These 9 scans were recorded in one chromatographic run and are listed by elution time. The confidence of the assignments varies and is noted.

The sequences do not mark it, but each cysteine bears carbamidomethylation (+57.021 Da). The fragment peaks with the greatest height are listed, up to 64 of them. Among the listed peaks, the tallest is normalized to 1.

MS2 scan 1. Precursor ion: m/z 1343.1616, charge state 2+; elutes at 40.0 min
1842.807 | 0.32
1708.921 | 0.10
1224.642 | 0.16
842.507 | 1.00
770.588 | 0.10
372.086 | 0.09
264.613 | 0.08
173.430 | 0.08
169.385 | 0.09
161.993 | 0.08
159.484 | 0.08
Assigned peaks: 842.507 (b8), 1842.807 (y14)
Plausible peptides:
1) NLTSIGKKWNNQYIEDEHQNPR as its M+1 isotope - 0.60

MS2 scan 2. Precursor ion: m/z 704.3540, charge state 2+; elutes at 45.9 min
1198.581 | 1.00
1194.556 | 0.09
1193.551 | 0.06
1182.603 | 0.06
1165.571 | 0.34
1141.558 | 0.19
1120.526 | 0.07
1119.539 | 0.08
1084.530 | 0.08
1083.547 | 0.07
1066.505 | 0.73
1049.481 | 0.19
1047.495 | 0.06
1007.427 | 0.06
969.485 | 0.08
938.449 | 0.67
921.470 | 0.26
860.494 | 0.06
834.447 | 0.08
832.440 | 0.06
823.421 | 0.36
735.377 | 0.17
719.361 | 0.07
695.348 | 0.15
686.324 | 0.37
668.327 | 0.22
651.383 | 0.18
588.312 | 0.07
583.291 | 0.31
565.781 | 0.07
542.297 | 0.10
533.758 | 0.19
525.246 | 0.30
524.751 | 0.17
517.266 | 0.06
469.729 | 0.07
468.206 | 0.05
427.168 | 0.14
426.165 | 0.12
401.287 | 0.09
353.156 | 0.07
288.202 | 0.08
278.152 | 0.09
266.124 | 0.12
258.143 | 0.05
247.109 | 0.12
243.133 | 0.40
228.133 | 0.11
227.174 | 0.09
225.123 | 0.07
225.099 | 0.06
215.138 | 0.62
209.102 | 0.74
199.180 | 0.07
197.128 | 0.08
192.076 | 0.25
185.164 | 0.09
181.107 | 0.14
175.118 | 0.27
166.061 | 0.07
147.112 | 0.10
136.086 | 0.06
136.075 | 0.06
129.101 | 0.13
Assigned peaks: 175.118 (y1), 199.180 (internal II-CO), 215.138 (a2), 225.123 (b2-H2O), 227.174 (internal II), 228.133 (internal VQ), 243.133 (b2), 288.202 (y2), 401.287 (y3), 469.729 (y8^2+), 524.751 (y9-H2O^2+), 525.246 (y9-NH3^2+), 533.758 (y9^2+), 583.291 (y10^2+), 695.348 (p-H2O^2+), 823.421 (y7), 938.449 (y8), 1007.427 (b9), 1049.481 (y9-NH3), 1066.505 (y9), 1165.571 (y10)
Plausible peptides:
1) EIVQDGD(-h2o)HMIIR - 0.35

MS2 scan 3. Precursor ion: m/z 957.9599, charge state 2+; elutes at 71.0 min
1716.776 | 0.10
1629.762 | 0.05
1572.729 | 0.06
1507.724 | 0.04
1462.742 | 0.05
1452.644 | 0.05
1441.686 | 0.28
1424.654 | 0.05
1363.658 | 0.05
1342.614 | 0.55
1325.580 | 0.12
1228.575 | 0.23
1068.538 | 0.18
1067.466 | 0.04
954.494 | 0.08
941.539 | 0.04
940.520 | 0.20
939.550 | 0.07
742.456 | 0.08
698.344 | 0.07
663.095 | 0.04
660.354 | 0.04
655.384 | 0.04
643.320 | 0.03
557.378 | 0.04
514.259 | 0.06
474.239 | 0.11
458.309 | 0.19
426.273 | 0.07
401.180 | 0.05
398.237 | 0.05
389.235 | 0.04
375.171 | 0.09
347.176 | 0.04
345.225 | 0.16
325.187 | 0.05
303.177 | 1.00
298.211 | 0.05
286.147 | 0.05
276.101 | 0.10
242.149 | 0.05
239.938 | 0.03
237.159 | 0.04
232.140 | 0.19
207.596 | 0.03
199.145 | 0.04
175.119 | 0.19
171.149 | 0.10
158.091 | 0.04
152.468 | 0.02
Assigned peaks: 158.091 (y1-NH3), 171.149 (a2), 175.119 (y1), 199.145 (b2), 232.140 (y2), 276.101 (internal SGM), 325.187 (b4-H2O), 345.225 (y3), 375.171 (internal VSGM), 398.237 (internal QGVL), 458.309 (y4), 474.239 (b5), 557.378 (y5), 742.456 (y7), 954.494 (y9), 1068.538 (y10), 1228.575 (y11), 1325.580 (y12-NH3), 1342.614 (y12), 1424.654 (y13-NH3), 1441.686 (y13), 1572.729 (y14), 1629.762 (y15), 1716.776 (y16)
Plausible peptides:
1) VVSGMVNCND(-h2o)DQGVLLGR - 0.45
2) VVSGMVNCNDD(-h2o)QGVLLGR - 0.45

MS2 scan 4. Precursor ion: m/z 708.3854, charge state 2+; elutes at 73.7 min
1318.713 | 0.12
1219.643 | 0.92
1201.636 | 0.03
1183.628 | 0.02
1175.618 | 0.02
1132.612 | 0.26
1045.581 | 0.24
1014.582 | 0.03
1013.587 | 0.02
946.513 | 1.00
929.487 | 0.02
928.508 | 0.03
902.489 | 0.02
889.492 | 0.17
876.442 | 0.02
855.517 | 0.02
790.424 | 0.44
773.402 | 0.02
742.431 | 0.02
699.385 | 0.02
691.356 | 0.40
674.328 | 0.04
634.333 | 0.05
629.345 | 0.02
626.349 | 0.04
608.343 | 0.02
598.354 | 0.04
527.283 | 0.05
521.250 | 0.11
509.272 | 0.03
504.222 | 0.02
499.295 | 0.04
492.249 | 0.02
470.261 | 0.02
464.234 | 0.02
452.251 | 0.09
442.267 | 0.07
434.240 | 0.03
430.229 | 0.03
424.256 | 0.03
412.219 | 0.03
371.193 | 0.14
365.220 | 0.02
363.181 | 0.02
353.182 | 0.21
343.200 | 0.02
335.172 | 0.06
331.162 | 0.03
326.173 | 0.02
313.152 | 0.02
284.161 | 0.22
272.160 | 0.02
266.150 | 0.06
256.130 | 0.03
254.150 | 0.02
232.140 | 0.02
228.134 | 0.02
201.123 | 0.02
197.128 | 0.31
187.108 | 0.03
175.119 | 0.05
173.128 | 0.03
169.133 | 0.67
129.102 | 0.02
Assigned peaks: 169.133 (a2), 175.119 (y1), 187.108 (internal VS), 197.128 (b2), 228.134 (internal GLG), 232.140 (y2), 254.150 (internal LGT-H2O), 266.150 (b3-H2O), 272.160 (internal LGT), 284.161 (b3), 331.162 (internal SSVG), 343.200 (a4), 353.182 (b4-H2O), 363.181 (y3), 371.193 (b4), 442.267 (a5), 452.251 (b5-H2O), 470.261 (b5), 504.222 (y5-NH3), 509.272 (b6-H2O), 521.250 (y5), 527.283 (b6), 598.354 (a7), 608.343 (b7-H2O), 626.349 (b7), 634.333 (y6), 674.328 (y7-NH3), 691.356 (y7), 699.385 (p-H2O^2+), 773.402 (y8-NH3), 790.424 (y8), 889.492 (y9), 928.508 (y10-H2O), 929.487 (y10-NH3), 946.513 (y10), 1045.581 (y11), 1132.612 (y12), 1201.636 (y13-H2O), 1219.643 (y13), 1318.713 (y14)
Plausible peptides:
1) PVSSVGVVGLGTMGR - 0.99

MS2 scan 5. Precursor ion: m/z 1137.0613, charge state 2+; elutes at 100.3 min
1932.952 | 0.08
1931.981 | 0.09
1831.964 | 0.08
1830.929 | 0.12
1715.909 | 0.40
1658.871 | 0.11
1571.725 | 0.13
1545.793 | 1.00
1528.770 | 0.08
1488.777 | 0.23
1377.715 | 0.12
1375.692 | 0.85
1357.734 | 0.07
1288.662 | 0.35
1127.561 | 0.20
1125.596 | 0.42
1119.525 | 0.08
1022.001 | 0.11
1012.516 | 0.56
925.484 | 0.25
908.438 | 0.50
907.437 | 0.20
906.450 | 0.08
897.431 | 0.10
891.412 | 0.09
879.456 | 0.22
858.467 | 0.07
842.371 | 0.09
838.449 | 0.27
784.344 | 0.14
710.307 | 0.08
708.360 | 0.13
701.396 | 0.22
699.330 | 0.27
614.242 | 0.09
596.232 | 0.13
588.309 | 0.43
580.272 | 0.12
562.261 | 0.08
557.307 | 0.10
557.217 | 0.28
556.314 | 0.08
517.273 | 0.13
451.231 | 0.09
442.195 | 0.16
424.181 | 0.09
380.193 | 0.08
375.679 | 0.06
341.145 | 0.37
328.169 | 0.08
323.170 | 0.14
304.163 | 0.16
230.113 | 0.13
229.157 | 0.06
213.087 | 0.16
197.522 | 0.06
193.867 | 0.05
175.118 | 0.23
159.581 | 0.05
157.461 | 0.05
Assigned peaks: no assignments
Plausible peptides: none found

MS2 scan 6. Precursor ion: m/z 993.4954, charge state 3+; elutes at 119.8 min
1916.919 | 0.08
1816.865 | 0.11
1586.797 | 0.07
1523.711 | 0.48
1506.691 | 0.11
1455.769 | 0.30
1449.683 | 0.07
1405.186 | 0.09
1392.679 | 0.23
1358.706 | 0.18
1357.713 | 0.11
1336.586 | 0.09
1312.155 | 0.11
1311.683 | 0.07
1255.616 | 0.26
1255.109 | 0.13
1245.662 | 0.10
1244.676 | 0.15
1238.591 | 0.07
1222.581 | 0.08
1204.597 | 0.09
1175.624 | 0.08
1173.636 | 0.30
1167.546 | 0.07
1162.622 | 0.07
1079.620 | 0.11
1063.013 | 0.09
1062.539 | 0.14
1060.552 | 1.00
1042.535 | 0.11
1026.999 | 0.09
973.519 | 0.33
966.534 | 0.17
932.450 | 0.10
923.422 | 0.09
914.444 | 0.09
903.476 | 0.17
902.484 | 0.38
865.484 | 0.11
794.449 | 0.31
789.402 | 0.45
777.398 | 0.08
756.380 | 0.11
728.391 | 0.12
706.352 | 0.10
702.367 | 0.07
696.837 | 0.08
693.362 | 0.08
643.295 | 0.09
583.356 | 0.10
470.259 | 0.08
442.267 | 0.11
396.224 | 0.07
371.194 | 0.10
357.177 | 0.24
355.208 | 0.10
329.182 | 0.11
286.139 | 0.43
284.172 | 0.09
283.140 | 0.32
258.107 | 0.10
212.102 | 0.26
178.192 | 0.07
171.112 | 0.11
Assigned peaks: 171.112 (b2), 212.102 (internal PN), 258.107 (internal ADA), 283.140 (internal PNA), 284.172 (y2), 286.139 (b3), 329.182 (a4), 355.208 (y3), 357.177 (b4), 371.194 (internal ADAL), 396.224 (internal PNAL), 442.267 (a5), 470.259 (b5), 696.837 (b14^2+), 702.367 (y6), 728.391 (y14^2+), 756.380 (b8), 789.402 (y7), 902.484 (y8), 973.519 (y9), 1026.999 (y19^2+), 1042.535 (y10-H2O), 1060.552 (y10), 1162.622 (b12), 1173.636 (y11), 1204.597 (y23^2+), 1244.676 (y12), 1255.109 (y24^2+), 1255.616 (y24^2+ isotope), 1358.706 (y13), 1392.679 (b14), 1455.769 (y14), 1506.691 (b15-NH3), 1523.711 (b15), 1586.797 (y15), 1816.865 (y17)
Plausible peptides:
1) VADALTNAVAHVDDMPNALSALSD(-h2o)LHAHK - 0.85

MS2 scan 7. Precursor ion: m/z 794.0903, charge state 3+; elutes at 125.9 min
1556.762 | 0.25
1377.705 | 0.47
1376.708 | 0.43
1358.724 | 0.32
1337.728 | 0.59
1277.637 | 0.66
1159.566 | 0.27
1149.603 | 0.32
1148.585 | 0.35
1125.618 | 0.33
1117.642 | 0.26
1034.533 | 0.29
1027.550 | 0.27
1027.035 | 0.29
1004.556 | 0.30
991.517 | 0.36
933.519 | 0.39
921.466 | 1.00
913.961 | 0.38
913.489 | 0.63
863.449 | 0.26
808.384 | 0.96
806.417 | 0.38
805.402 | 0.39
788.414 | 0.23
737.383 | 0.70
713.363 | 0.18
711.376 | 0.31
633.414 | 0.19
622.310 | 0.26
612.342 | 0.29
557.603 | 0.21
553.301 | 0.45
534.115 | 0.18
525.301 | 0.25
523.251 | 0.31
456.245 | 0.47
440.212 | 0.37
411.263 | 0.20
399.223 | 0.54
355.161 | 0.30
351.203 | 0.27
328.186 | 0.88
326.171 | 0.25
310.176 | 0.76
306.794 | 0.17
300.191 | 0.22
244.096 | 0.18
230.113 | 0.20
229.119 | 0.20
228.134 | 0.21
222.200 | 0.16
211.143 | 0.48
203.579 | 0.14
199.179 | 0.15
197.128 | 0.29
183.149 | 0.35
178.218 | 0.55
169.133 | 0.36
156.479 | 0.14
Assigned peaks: 228.134 (internal VAG), 229.119 (b2), 300.191 (a3), 310.176 (b3-H2O), 328.186 (b3), 399.223 (b4), 456.245 (b5), 612.342 (y5), 788.414 (p-NH3^3+), 913.489 (y17^2+), 933.519 (y8), 991.517 (y19^2+), 1004.556 (y9), 1027.035 (y20^2+), 1117.642 (y10), 1337.728 (y12), 1376.708 (b14), 1377.705 (b14 isotope)
Plausible peptides:
1) (fo)-ISVAGVTSSNVGYLAHAIHQVTK - 0.25
2) IS(fo)VAGVTSSNVGYLAHAIHQVTK - 0.10

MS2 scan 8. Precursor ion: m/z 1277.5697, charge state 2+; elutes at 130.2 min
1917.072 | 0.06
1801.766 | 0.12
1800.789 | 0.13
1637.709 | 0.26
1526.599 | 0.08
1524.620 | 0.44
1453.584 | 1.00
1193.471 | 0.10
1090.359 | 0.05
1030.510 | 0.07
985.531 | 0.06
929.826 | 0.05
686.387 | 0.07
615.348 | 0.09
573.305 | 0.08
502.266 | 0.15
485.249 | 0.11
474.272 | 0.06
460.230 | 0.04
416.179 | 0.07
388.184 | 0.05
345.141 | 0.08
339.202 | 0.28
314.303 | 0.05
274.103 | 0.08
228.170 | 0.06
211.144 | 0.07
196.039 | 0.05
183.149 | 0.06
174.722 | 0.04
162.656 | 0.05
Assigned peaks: 183.149 (internal PL-CO), 211.144 (internal PL), 274.103 (b3), 339.202 (internal PLQ), 345.141 (b4), 388.184 (a5), 416.179 (b5), 485.249 (y3), 502.266 (internal PLQY), 615.348 (internal PLQYL), 686.387 (internal PLQYLA), 1030.510 (b10), 1193.471 (y10), 1453.584 (y12), 1524.620 (y13), 1637.709 (y14), 1800.789 (y15)
Plausible peptides:
1) ASDAAPLQYLAPYSGCSMGEYFR - 0.90

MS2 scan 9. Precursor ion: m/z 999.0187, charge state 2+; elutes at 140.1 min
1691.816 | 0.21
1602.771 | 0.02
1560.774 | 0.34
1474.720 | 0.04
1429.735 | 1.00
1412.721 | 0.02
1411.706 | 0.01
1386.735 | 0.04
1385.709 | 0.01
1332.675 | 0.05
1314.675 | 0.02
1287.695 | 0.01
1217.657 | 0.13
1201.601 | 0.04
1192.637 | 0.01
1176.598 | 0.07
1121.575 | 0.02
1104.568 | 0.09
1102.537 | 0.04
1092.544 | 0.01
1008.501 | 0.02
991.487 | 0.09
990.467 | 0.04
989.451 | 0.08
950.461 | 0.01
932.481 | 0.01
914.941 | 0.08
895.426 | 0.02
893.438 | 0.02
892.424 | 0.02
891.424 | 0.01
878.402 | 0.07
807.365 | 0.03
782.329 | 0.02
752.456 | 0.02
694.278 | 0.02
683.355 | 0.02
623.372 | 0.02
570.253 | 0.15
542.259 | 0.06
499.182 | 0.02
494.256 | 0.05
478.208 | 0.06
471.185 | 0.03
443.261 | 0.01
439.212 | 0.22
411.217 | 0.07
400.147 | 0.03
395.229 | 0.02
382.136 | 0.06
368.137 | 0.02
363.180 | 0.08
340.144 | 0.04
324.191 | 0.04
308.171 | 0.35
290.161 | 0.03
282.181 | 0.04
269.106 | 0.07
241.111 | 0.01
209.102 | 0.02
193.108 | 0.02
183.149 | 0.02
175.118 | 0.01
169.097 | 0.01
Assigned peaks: 169.097 (b2), 175.118 (y1), 282.181 (b3), 683.355 (b6), 989.451 (y8), 1102.537 (y9), 1201.601 (y10), 1314.675 (y11), 1412.721 (b12), 1474.720 (y12), 1602.771 (y13)
Plausible peptides:
1) PALLQCIVLPFCPESPR - 0.90

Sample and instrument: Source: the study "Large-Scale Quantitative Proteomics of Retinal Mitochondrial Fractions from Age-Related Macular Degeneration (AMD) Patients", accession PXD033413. Taxon: Homo sapiens. Sample conditions: material: retinal pigment epithelium, organelle-enriched fraction; clinical group: early AMD (Minnesota Grading System stage 2). The peptides come from proteins digested with trypsin. Note that the instrument was Orbitrap Fusion Lumos.